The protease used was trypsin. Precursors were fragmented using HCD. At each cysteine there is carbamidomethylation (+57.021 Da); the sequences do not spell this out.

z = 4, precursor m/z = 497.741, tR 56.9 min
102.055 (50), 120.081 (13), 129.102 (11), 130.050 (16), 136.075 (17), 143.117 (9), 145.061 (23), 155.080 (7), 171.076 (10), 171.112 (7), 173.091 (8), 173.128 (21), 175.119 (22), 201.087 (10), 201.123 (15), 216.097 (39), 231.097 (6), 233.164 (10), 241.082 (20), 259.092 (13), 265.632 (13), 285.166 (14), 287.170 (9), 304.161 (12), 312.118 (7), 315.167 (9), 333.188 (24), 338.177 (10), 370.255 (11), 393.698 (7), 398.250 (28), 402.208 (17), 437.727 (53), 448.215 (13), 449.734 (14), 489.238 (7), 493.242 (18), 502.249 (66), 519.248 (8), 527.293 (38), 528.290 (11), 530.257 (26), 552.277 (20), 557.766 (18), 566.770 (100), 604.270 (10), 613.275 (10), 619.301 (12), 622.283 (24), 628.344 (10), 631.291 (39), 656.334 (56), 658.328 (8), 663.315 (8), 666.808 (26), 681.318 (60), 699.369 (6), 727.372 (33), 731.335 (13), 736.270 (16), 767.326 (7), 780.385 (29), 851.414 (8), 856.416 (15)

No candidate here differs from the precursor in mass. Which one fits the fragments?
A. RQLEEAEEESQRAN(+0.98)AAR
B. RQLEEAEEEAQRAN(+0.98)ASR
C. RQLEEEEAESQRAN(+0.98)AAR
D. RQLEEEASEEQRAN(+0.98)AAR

(B)

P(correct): 99%
Fragment annotation: immonium E (102.06) | internal EA-CO (173.09) | y1 (175.12) | internal EA (201.09) | y4-NH3 2+ (216.10) | internal EE-CO (231.10) | internal EE-H2O (241.08) | internal EE (259.09) | b2 (285.17) | y3 (333.19) | y6 2+ (338.18) | a3 (370.26) | y7-NH3 2+ (393.70) | b3 (398.25) | y7 2+ (402.21) | y8 2+ (437.73) | y4 (448.22) | y9 2+ (502.25) | y5 (519.25) | b4 (527.29) | y10-H2O 2+ (557.77) | y10 2+ (566.77) | y11-H2O 2+ (622.28) | a5 (628.34) | y11 2+ (631.29) | b5 (656.33) | y6-NH3 (658.33) | parent 3+ (663.32) | y12 2+ (666.81) | b6 (727.37) | y13 2+ (731.34) | b7 (856.42)